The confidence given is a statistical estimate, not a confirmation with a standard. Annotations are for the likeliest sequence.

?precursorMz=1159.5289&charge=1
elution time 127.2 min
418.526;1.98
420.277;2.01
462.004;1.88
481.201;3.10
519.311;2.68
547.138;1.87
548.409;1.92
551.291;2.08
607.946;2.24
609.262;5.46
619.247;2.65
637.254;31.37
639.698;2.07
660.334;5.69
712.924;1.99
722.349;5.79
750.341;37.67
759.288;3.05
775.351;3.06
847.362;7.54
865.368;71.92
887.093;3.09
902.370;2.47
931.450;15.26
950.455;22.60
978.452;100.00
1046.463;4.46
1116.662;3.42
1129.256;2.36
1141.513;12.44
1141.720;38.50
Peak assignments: y5+ = 660.334, y8+ +GVD = 931.450, b6+ = 637.254, b7+ +I = 750.341, b8+ +D = 865.368, b9+ +I = 978.452, b6-H2O+ = 619.247, b8-H2O+ = 847.362, a6+ = 609.262, a7+ = 722.349, a9+ = 950.455, prec-H2O+ = 1141.513, internal-DHID = 481.201
Proposed sequence: [Acetyl]-ADGVDHIDIY
Assignment confidence: 99%
Calculated monoisotopic mass: 1158.5193 Da
Error: +2.0 ppm
Matched intensity: 80%
Bond coverage: 6 of 9
Source protein: Cleavage and polyadenylation specificity factor subunit 6 (CPSF6, Q16630)
Location: 2-11
Neutral mass: 1158.522 Da

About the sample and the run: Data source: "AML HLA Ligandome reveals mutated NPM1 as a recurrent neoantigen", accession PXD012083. The sample was obtained from Homo sapiens. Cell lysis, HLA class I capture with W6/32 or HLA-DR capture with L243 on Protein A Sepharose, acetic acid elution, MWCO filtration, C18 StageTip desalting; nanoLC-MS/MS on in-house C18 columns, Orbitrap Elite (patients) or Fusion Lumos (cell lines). Conditions of this sample: material: peripheral blood mononuclear cells; clinical group: acute myeloid leukemia; extract: HLA-bound peptides (immunoprecipitation). The peptides under study were measured in the absence of a protease digestion step. Fragmentation method: CID.